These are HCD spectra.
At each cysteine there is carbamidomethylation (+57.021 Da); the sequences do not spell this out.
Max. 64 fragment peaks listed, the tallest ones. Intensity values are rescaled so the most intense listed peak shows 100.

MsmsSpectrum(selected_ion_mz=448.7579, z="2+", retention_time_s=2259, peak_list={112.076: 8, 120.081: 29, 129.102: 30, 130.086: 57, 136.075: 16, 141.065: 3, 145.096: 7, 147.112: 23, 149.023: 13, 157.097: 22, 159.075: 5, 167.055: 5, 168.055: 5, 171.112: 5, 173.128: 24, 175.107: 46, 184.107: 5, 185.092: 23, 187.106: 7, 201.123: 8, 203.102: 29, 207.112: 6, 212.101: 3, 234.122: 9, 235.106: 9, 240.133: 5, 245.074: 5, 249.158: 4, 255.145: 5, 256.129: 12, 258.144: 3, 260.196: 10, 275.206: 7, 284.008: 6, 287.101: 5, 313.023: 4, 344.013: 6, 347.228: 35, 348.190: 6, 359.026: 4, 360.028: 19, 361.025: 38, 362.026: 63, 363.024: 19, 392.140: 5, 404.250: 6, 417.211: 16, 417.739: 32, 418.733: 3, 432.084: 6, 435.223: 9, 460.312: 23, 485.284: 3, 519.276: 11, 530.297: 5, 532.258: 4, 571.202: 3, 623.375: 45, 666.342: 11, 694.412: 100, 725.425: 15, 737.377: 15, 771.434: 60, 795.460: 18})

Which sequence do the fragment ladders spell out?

From precursor m/z 448.7579 and charge 2+, the neutral mass comes to 895.501 Da.

Start at 19.018 (water plus a proton) and follow the y series from the C-terminus:
y1 147.112: +128.094 = K
y2 260.196: +113.084 = L/I
y3 347.228: +87.032 = S
y4 460.312: +113.084 = L/I
y5 623.375: +163.063 = Y
y6 694.412: +71.037 = A
y7 795.460: +101.048 = T
Remainder from the last y ion to MH+: 101.05 = T

Result: TTAYISLK, 895.501 Da (calculated). The ladders do not distinguish L from I.

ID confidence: very strong
Fragment assignments: y1-H2O at 129.102, y1-NH3 at 130.086, imm. Y at 136.075, y1 at 147.112, internal-IS-CO at 173.128, a2 at 175.107, b2-H2O at 185.092, internal-IS at 201.123, b2 at 203.102, internal-AY-CO at 207.112, internal-AY at 235.106, b3-H2O at 256.129, y2 at 260.196, y3 at 347.228, internal-AYI at 348.190, internal-AYIS at 435.223, y4 at 460.312, y5 at 623.375, y6 at 694.412, y7 at 795.460